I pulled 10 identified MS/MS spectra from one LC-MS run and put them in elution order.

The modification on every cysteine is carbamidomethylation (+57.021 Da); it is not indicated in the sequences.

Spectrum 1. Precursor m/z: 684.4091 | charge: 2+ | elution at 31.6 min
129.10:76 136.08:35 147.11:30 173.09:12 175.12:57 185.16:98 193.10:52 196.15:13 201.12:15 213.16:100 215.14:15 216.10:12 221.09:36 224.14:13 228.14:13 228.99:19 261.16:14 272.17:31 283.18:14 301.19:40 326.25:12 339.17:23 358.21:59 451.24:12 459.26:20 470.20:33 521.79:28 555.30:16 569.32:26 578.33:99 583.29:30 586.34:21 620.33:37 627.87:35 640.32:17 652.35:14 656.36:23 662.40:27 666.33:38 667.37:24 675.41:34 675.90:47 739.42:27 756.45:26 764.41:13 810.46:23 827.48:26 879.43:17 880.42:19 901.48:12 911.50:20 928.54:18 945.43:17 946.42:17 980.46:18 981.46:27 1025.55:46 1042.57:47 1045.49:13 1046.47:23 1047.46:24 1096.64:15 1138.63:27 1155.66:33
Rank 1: IVINTAGIGTRPR
How sure: 99%
Modified residues: none; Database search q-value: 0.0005; Order not shown by the fragments: N4-T5, G7-I8, G9-R11
Annotation:
129.10 76 unassigned
136.08 35 unassigned
147.11 30 unassigned
173.09 12 int. TA
175.12 57 y1
185.16 98 a2
193.10 52 unassigned
196.15 13 unassigned
201.12 15 unassigned
213.16 100 b2
215.14 15 unassigned
216.10 12 int. NT
221.09 36 unassigned
224.14 13 unassigned
228.14 13 int. IN
228.99 19 unassigned
261.16 14 unassigned
272.17 31 y2
283.18 14 unassigned
301.19 40 unassigned
326.25 12 b3
339.17 23 unassigned
358.21 59 unassigned
451.24 12 unassigned
459.26 20 unassigned
470.20 33 unassigned
521.79 28 y10++
555.30 16 unassigned
569.32 26 y5-NH3
578.33 99 y11++
583.29 30 unassigned
586.34 21 y5
620.33 37 unassigned
627.87 35 y12++
640.32 17 unassigned
652.35 14 unassigned
656.36 23 unassigned
662.40 27 unassigned
666.33 38 unassigned
667.37 24 unassigned
675.41 34 prec-H2O++
675.90 47 prec-NH3++
739.42 27 y7-NH3
756.45 26 y7
764.41 13 unassigned
810.46 23 y8-NH3
827.48 26 y8
879.43 17 unassigned
880.42 19 unassigned
901.48 12 unassigned
911.50 20 y9-NH3
928.54 18 unassigned
945.43 17 unassigned
946.42 17 unassigned
980.46 18 unassigned
981.46 27 unassigned
1025.55 46 y10-NH3
1042.57 47 y10
1045.49 13 unassigned
1046.47 23 unassigned
1047.46 24 unassigned
1096.64 15 b11
1138.63 27 y11-NH3
1155.66 33 y11

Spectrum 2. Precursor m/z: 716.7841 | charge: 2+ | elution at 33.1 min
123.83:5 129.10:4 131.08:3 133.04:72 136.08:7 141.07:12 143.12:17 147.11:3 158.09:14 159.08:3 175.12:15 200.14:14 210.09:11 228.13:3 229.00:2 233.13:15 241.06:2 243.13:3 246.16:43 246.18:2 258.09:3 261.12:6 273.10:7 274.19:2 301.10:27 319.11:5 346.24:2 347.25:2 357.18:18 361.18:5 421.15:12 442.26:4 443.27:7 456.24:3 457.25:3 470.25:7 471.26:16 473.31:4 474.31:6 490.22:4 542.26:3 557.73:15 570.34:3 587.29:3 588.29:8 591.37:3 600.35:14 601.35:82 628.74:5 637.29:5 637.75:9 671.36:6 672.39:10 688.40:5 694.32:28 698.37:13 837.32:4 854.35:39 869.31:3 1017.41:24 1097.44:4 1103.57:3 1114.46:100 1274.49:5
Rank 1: GTCPYCGFEDAR
How sure: 99%
Modified residues: only the fixed ones; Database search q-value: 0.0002; Order not shown by the fragments: G1-T2
Annotation:
123.83 5 unassigned
129.10 4 unassigned
131.08 3 a2
133.04 72 immonium C(cam)
136.08 7 immonium Y
141.07 12 b2-H2O
143.12 17 unassigned
147.11 3 unassigned
158.09 14 y1-NH3
159.08 3 b2
175.12 15 y1
200.14 14 unassigned
210.09 11 unassigned
228.13 3 unassigned
229.00 2 unassigned
233.13 15 int. PY-CO
241.06 2 unassigned
243.13 3 unassigned
246.16 43 y2
246.18 2 unassigned
258.09 3 int. CP
261.12 6 int. PY
273.10 7 unassigned
274.19 2 unassigned
301.10 27 b3-H2O
319.11 5 b3
346.24 2 unassigned
347.25 2 unassigned
357.18 18 unassigned
361.18 5 y3
421.15 12 int. CPY
442.26 4 unassigned
443.27 7 unassigned
456.24 3 unassigned
457.25 3 unassigned
470.25 7 unassigned
471.26 16 unassigned
473.31 4 unassigned
474.31 6 unassigned
490.22 4 y4
542.26 3 unassigned
557.73 15 y9++
570.34 3 unassigned
587.29 3 unassigned
588.29 8 unassigned
591.37 3 unassigned
600.35 14 unassigned
601.35 82 unassigned
628.74 5 y10-H2O++
637.29 5 y5
637.75 9 y10++
671.36 6 unassigned
672.39 10 unassigned
688.40 5 unassigned
694.32 28 y6
698.37 13 unassigned
837.32 4 y7-NH3
854.35 39 y7
869.31 3 unassigned
1017.41 24 y8
1097.44 4 y9-NH3
1103.57 3 unassigned
1114.46 100 y9
1274.49 5 y10

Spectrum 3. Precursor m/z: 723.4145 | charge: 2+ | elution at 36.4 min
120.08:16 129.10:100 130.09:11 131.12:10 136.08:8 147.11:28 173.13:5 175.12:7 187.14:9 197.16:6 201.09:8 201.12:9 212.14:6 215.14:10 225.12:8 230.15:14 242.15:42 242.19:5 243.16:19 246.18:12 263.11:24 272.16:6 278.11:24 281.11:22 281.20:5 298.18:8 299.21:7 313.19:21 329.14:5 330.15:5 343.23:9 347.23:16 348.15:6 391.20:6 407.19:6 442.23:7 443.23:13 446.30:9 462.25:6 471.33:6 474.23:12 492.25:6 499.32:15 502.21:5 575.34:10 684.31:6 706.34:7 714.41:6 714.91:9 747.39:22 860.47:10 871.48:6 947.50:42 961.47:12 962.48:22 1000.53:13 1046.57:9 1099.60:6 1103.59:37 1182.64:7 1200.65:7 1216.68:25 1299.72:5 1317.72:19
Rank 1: KTIGVSIGDEVTVK
How sure: 99%
Modified residues: none; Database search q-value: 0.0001; Order not shown by the fragments: G8-D9
Annotation:
120.08 16 unassigned
129.10 100 y1-H2O
130.09 11 y1-NH3
131.12 10 unassigned
136.08 8 unassigned
147.11 28 y1
173.13 5 int. SI-CO
175.12 7 unassigned
187.14 9 int. TI-CO
197.16 6 unassigned
201.09 8 unassigned
201.12 9 int. SI
212.14 6 b2-H2O
215.14 10 int. TI
225.12 8 unassigned
230.15 14 b2
242.15 42 unassigned
242.19 5 unassigned
243.16 19 unassigned
246.18 12 y2
263.11 24 unassigned
272.16 6 int. TIG
278.11 24 unassigned
281.11 22 unassigned
281.20 5 unassigned
298.18 8 unassigned
299.21 7 unassigned
313.19 21 unassigned
329.14 5 unassigned
330.15 5 unassigned
343.23 9 b3
347.23 16 y3
348.15 6 unassigned
391.20 6 unassigned
407.19 6 unassigned
442.23 7 unassigned
443.23 13 unassigned
446.30 9 y4
462.25 6 unassigned
471.33 6 a5
474.23 12 unassigned
492.25 6 unassigned
499.32 15 b5
502.21 5 unassigned
575.34 10 y5
684.31 6 unassigned
706.34 7 unassigned
714.41 6 prec-H2O++
714.91 9 prec-H2O++ M+1
747.39 22 y7
860.47 10 y8
871.48 6 b9
947.50 42 y9
961.47 12 unassigned
962.48 22 unassigned
1000.53 13 b10
1046.57 9 y10
1099.60 6 b11
1103.59 37 y11
1182.64 7 b12-H2O
1200.65 7 b12
1216.68 25 y12
1299.72 5 b13
1317.72 19 y13

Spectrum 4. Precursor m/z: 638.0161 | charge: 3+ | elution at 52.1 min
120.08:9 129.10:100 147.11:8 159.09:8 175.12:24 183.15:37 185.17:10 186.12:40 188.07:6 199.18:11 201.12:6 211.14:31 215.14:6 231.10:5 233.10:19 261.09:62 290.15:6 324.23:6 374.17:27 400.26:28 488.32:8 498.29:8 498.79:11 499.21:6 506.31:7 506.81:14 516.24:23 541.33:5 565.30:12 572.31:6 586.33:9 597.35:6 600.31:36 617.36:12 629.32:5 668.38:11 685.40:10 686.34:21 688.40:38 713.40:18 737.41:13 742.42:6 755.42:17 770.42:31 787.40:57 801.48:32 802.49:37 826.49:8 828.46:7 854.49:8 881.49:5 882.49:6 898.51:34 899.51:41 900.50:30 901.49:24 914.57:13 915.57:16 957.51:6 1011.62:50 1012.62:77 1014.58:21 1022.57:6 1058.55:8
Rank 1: RNIVGGASVTEELWPGVK
How sure: 90%
Modified residues: none; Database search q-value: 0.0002; Order not shown by the fragments: R1-A7, E12-L13, P15-V17
Annotation:
120.08 9 unassigned
129.10 100 y1-H2O
147.11 8 y1
159.09 8 immonium W
175.12 24 unassigned
183.15 37 unassigned
185.17 10 unassigned
186.12 40 unassigned
188.07 6 unassigned
199.18 11 unassigned
201.12 6 unassigned
211.14 31 unassigned
215.14 6 unassigned
231.10 5 unassigned
233.10 19 unassigned
261.09 62 unassigned
290.15 6 unassigned
324.23 6 unassigned
374.17 27 unassigned
400.26 28 y4
488.32 8 unassigned
498.29 8 unassigned
498.79 11 unassigned
499.21 6 unassigned
506.31 7 unassigned
506.81 14 unassigned
516.24 23 unassigned
541.33 5 unassigned
565.30 12 unassigned
572.31 6 unassigned
586.33 9 y5
597.35 6 unassigned
600.31 36 unassigned
617.36 12 unassigned
629.32 5 unassigned
668.38 11 b7
685.40 10 unassigned
686.34 21 unassigned
688.40 38 unassigned
713.40 18 unassigned
737.41 13 b8-H2O
742.42 6 unassigned
755.42 17 b8
770.42 31 unassigned
787.40 57 unassigned
801.48 32 unassigned
802.49 37 unassigned
826.49 8 a9
828.46 7 y7
854.49 8 b9
881.49 5 unassigned
882.49 6 unassigned
898.51 34 unassigned
899.51 41 unassigned
900.50 30 unassigned
901.49 24 unassigned
914.57 13 unassigned
915.57 16 unassigned
957.51 6 y8
1011.62 50 unassigned
1012.62 77 unassigned
1014.58 21 unassigned
1022.57 6 unassigned
1058.55 8 y9

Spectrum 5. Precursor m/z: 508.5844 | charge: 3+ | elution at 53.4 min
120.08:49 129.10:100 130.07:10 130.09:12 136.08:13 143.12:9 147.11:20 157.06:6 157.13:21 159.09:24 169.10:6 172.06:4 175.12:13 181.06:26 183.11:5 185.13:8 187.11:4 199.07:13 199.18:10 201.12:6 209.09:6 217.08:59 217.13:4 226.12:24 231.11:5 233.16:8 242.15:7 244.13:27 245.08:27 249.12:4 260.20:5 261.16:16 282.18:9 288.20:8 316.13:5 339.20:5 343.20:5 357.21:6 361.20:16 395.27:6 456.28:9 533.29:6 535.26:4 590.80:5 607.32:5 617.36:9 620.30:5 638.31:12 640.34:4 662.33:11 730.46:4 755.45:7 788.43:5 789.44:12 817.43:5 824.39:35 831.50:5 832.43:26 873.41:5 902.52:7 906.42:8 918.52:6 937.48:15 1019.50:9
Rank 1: DEVDKIWEFTNK
How sure: 99%
Modified residues: none; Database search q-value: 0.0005; Order not shown by the fragments: D1-E2, E8-T10
Annotation:
120.08 49 immonium F
129.10 100 y1-H2O
130.07 10 unassigned
130.09 12 y1-NH3
136.08 13 unassigned
143.12 9 unassigned
147.11 20 y1
157.06 6 unassigned
157.13 21 unassigned
159.09 24 immonium W
169.10 6 unassigned
172.06 4 unassigned
175.12 13 unassigned
181.06 26 unassigned
183.11 5 unassigned
185.13 8 unassigned
187.11 4 unassigned
199.07 13 unassigned
199.18 10 unassigned
201.12 6 unassigned
209.09 6 unassigned
217.08 59 a2
217.13 4 unassigned
226.12 24 unassigned
231.11 5 unassigned
233.16 8 unassigned
242.15 7 unassigned
244.13 27 y2-NH3
245.08 27 b2
249.12 4 unassigned
260.20 5 unassigned
261.16 16 y2
282.18 9 unassigned
288.20 8 unassigned
316.13 5 unassigned
339.20 5 unassigned
343.20 5 int. VDK
357.21 6 int. DKI
361.20 16 unassigned
395.27 6 unassigned
456.28 9 int. VDKI
533.29 6 y8++
535.26 4 unassigned
590.80 5 y9++
607.32 5 unassigned
617.36 9 unassigned
620.30 5 y5-H2O
638.31 12 y5
640.34 4 y10++
662.33 11 unassigned
730.46 4 unassigned
755.45 7 unassigned
788.43 5 unassigned
789.44 12 unassigned
817.43 5 unassigned
824.39 35 y6
831.50 5 unassigned
832.43 26 unassigned
873.41 5 unassigned
902.52 7 unassigned
906.42 8 unassigned
918.52 6 unassigned
937.48 15 y7
1019.50 9 unassigned
Probably mixed in: IFDKLEELDCIK/3 at m/z 508.27, with y2 260.20, y4 535.26, b5 617.36, y7 906.42, y8 1019.50

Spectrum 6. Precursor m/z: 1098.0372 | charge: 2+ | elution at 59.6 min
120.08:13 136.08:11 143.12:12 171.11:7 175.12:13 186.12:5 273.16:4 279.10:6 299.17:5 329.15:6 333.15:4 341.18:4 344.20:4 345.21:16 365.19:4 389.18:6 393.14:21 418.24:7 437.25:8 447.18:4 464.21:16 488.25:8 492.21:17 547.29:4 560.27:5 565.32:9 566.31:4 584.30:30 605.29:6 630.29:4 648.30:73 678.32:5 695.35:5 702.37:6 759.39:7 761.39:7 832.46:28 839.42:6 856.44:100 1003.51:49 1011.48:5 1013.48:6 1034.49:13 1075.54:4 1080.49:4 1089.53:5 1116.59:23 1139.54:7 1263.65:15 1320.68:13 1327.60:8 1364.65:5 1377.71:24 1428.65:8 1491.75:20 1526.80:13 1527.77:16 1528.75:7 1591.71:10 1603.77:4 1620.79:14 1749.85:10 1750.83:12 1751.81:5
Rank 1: GIAGFEENGGFIFPGHQYVR
How sure: 99%
Modified residues: none; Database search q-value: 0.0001; Order not shown by the fragments: G1-I2, A3-G4, F5-E6, G10-F11, H16-Q17, Y18-V19
Annotation:
120.08 13 immonium F
136.08 11 immonium Y
143.12 12 a2
171.11 7 b2
175.12 13 y1
186.12 5 unassigned
273.16 4 unassigned
279.10 6 unassigned
299.17 5 b4
329.15 6 unassigned
333.15 4 unassigned
341.18 4 unassigned
344.20 4 unassigned
345.21 16 unassigned
365.19 4 unassigned
389.18 6 unassigned
393.14 21 unassigned
418.24 7 unassigned
437.25 8 y3
447.18 4 unassigned
464.21 16 unassigned
488.25 8 unassigned
492.21 17 unassigned
547.29 4 unassigned
560.27 5 unassigned
565.32 9 unassigned
566.31 4 unassigned
584.30 30 unassigned
605.29 6 unassigned
630.29 4 unassigned
648.30 73 unassigned
678.32 5 unassigned
695.35 5 unassigned
702.37 6 y5
759.39 7 y6
761.39 7 unassigned
832.46 28 unassigned
839.42 6 y7-NH3
856.44 100 y7
1003.51 49 y8
1011.48 5 unassigned
1013.48 6 unassigned
1034.49 13 unassigned
1075.54 4 unassigned
1080.49 4 unassigned
1089.53 5 prec-NH3++
1116.59 23 y9
1139.54 7 unassigned
1263.65 15 unassigned
1320.68 13 y11
1327.60 8 unassigned
1364.65 5 unassigned
1377.71 24 y12
1428.65 8 unassigned
1491.75 20 y13
1526.80 13 unassigned
1527.77 16 unassigned
1528.75 7 unassigned
1591.71 10 unassigned
1603.77 4 y14-NH3
1620.79 14 y14
1749.85 10 unassigned
1750.83 12 unassigned
1751.81 5 unassigned

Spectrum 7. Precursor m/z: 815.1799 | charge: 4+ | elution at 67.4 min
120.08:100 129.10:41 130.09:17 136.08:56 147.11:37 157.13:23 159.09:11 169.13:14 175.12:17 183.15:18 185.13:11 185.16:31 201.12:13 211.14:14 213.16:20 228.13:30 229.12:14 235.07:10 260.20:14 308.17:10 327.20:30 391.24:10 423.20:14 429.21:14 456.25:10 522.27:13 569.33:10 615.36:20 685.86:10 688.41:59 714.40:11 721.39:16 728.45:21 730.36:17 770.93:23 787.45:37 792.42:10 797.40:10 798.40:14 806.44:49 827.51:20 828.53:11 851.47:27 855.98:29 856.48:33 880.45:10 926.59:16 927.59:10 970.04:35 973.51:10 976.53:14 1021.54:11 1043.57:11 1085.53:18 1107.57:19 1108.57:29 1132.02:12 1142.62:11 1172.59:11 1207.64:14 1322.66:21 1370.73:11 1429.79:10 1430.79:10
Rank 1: GGLVIEPKPGLHENVAVLDFSSM(ox)YPSIMIK
How sure: 99%
Modified residues: oxidation on M23; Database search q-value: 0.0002; Order not shown by the fragments: G1-L3, I5-E6, P7-N14, L18-D19, S22-M23, P25-I27
Annotation:
120.08 100 immonium F
129.10 41 y1-H2O
130.09 17 y1-NH3
136.08 56 immonium Y
147.11 37 y1
157.13 23 unassigned
159.09 11 unassigned
169.13 14 unassigned
175.12 17 unassigned
183.15 18 unassigned
185.13 11 unassigned
185.16 31 int. LV-CO
201.12 13 int. SI
211.14 14 unassigned
213.16 20 int. LV
228.13 30 b3
229.12 14 int. LD
235.07 10 int. SM(ox)
260.20 14 y2
308.17 10 int. GLH
327.20 30 b4
391.24 10 y3
423.20 14 unassigned
429.21 14 unassigned
456.25 10 unassigned
522.27 13 unassigned
569.33 10 b6
615.36 20 unassigned
685.86 10 unassigned
688.41 59 y6
714.40 11 unassigned
721.39 16 b14++
728.45 21 unassigned
730.36 17 unassigned
770.93 23 b15++
787.45 37 unassigned
792.42 10 unassigned
797.40 10 unassigned
798.40 14 unassigned
806.44 49 b16++
827.51 20 unassigned
828.53 11 unassigned
851.47 27 y7
855.98 29 b17++
856.48 33 b17++ M+1
880.45 10 unassigned
926.59 16 unassigned
927.59 10 unassigned
970.04 35 b19++
973.51 10 unassigned
976.53 14 unassigned
1021.54 11 y9-CH4SO
1043.57 11 b20++
1085.53 18 y9
1107.57 19 unassigned
1108.57 29 y10-CH4SO
1132.02 12 unassigned
1142.62 11 unassigned
1172.59 11 unassigned
1207.64 14 unassigned
1322.66 21 unassigned
1370.73 11 unassigned
1429.79 10 unassigned
1430.79 10 unassigned

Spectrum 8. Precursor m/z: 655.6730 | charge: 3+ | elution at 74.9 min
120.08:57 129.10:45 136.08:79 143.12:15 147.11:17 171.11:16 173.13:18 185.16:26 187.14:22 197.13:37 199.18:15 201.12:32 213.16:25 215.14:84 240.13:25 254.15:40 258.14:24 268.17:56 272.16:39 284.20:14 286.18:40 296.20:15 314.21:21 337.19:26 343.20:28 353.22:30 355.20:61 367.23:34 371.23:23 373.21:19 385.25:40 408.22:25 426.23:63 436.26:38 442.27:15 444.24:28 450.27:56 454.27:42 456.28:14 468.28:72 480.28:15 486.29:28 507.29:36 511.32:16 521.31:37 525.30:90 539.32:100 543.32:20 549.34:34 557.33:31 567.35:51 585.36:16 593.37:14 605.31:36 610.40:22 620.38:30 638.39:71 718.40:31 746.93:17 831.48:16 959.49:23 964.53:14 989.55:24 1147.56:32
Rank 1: EIDDFEKVSALLSEELK
How sure: 90%
Modified residues: none; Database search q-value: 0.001; Order not shown by the fragments: E1-V8, S9-A10, S13-L16
Annotation:
120.08 57 immonium F
129.10 45 y1-H2O
136.08 79 unassigned
143.12 15 unassigned
147.11 17 y1
171.11 16 unassigned
173.13 18 unassigned
185.16 26 unassigned
187.14 22 unassigned
197.13 37 unassigned
199.18 15 unassigned
201.12 32 unassigned
213.16 25 unassigned
215.14 84 a2
240.13 25 unassigned
254.15 40 unassigned
258.14 24 unassigned
268.17 56 unassigned
272.16 39 unassigned
284.20 14 unassigned
286.18 40 unassigned
296.20 15 unassigned
314.21 21 unassigned
337.19 26 unassigned
343.20 28 unassigned
353.22 30 unassigned
355.20 61 unassigned
367.23 34 unassigned
371.23 23 y3-H2O
373.21 19 unassigned
385.25 40 unassigned
408.22 25 unassigned
426.23 63 unassigned
436.26 38 unassigned
442.27 15 unassigned
444.24 28 unassigned
450.27 56 unassigned
454.27 42 unassigned
456.28 14 unassigned
468.28 72 unassigned
480.28 15 unassigned
486.29 28 unassigned
507.29 36 unassigned
511.32 16 unassigned
521.31 37 unassigned
525.30 90 unassigned
539.32 100 unassigned
543.32 20 unassigned
549.34 34 unassigned
557.33 31 unassigned
567.35 51 unassigned
585.36 16 unassigned
593.37 14 unassigned
605.31 36 y5
610.40 22 unassigned
620.38 30 unassigned
638.39 71 unassigned
718.40 31 y6
746.93 17 unassigned
831.48 16 y7
959.49 23 unassigned
964.53 14 unassigned
989.55 24 y9
1147.56 32 unassigned

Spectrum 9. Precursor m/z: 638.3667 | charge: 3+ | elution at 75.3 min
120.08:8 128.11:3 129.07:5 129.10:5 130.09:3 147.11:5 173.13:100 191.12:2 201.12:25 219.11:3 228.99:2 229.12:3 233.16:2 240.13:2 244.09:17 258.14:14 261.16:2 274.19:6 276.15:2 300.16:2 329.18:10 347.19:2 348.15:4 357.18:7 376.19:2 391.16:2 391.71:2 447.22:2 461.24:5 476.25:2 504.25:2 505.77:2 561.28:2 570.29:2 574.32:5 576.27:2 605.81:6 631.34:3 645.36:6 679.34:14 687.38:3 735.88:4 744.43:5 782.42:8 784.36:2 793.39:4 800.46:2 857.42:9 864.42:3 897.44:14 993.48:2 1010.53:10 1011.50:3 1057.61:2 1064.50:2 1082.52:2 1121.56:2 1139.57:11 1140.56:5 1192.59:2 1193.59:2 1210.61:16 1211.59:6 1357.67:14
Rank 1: KTSWAILQQLLELDVR
How sure: 90%
Modified residues: none; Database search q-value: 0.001; Order not shown by the fragments: K1-I6, Q8-L10, E12-D14, V15-R16
Annotation:
120.08 8 unassigned
128.11 3 unassigned
129.07 5 unassigned
129.10 5 unassigned
130.09 3 unassigned
147.11 5 unassigned
173.13 100 unassigned
191.12 2 unassigned
201.12 25 unassigned
219.11 3 unassigned
228.99 2 unassigned
229.12 3 unassigned
233.16 2 unassigned
240.13 2 unassigned
244.09 17 unassigned
258.14 14 unassigned
261.16 2 unassigned
274.19 6 y2
276.15 2 unassigned
300.16 2 b3-NH3
329.18 10 unassigned
347.19 2 unassigned
348.15 4 unassigned
357.18 7 unassigned
376.19 2 unassigned
391.16 2 unassigned
391.71 2 unassigned
447.22 2 unassigned
461.24 5 unassigned
476.25 2 unassigned
504.25 2 unassigned
505.77 2 unassigned
561.28 2 unassigned
570.29 2 unassigned
574.32 5 unassigned
576.27 2 unassigned
605.81 6 unassigned
631.34 3 y5
645.36 6 unassigned
679.34 14 unassigned
687.38 3 b6
735.88 4 unassigned
744.43 5 y6
782.42 8 unassigned
784.36 2 unassigned
793.39 4 unassigned
800.46 2 b7
857.42 9 unassigned
864.42 3 unassigned
897.44 14 unassigned
993.48 2 unassigned
1010.53 10 unassigned
1011.50 3 unassigned
1057.61 2 unassigned
1064.50 2 unassigned
1082.52 2 unassigned
1121.56 2 unassigned
1139.57 11 unassigned
1140.56 5 unassigned
1192.59 2 unassigned
1193.59 2 unassigned
1210.61 16 unassigned
1211.59 6 unassigned
1357.67 14 unassigned

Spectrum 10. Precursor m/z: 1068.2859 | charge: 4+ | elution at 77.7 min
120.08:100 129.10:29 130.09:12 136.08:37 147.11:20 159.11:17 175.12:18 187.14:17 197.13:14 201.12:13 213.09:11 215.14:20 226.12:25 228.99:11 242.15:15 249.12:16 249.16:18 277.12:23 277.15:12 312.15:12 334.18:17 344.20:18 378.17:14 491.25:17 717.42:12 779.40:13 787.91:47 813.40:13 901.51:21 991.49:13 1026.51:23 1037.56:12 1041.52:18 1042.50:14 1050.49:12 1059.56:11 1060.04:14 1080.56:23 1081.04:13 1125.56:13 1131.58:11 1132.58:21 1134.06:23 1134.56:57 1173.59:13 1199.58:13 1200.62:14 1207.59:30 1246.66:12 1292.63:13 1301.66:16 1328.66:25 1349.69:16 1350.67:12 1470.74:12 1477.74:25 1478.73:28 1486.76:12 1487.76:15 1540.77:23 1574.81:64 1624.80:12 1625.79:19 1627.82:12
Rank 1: LTFEVDGSVDKPDVIGAIFGQTENLFGQEFDLRELQDK
How sure: 90%
Modified residues: none; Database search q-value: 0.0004; Order not shown by the fragments: L1-T2, F3-E4, V5-I18, G20-Q21, T22-L25, G27-Q28, E29-F30, L32-D37
Annotation:
120.08 100 immonium F
129.10 29 y1-H2O
130.09 12 y1-NH3
136.08 37 unassigned
147.11 20 y1
159.11 17 unassigned
175.12 18 unassigned
187.14 17 a2
197.13 14 b2-H2O
201.12 13 unassigned
213.09 11 unassigned
215.14 20 b2
226.12 25 unassigned
228.99 11 unassigned
242.15 15 int. IGA
249.12 16 unassigned
249.16 18 unassigned
277.12 23 unassigned
277.15 12 unassigned
312.15 12 int. PDV
334.18 17 unassigned
344.20 18 b3-H2O
378.17 14 int. TFE
491.25 17 b4
717.42 12 unassigned
779.40 13 unassigned
787.91 47 unassigned
813.40 13 unassigned
901.51 21 y7
991.49 13 unassigned
1026.51 23 unassigned
1037.56 12 unassigned
1041.52 18 y17++
1042.50 14 unassigned
1050.49 12 unassigned
1059.56 11 unassigned
1060.04 14 unassigned
1080.56 23 unassigned
1081.04 13 unassigned
1125.56 13 y19-NH3++
1131.58 11 unassigned
1132.58 21 unassigned
1134.06 23 y19++
1134.56 57 y19++ M+1
1173.59 13 b11-H2O
1199.58 13 unassigned
1200.62 14 unassigned
1207.59 30 y20++
1246.66 12 unassigned
1292.63 13 y10
1301.66 16 unassigned
1328.66 25 unassigned
1349.69 16 unassigned
1350.67 12 unassigned
1470.74 12 unassigned
1477.74 25 y12
1478.73 28 unassigned
1486.76 12 unassigned
1487.76 15 unassigned
1540.77 23 unassigned
1574.81 64 unassigned
1624.80 12 y13
1625.79 19 y13 M+1
1627.82 12 b30++

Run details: Sample conditions: organism: Metallosphaera javensis; material: whole cells; treatment: none (host monoculture). Proteins were digested with trypsin. Measured on Orbitrap Exploris 480 (HCD).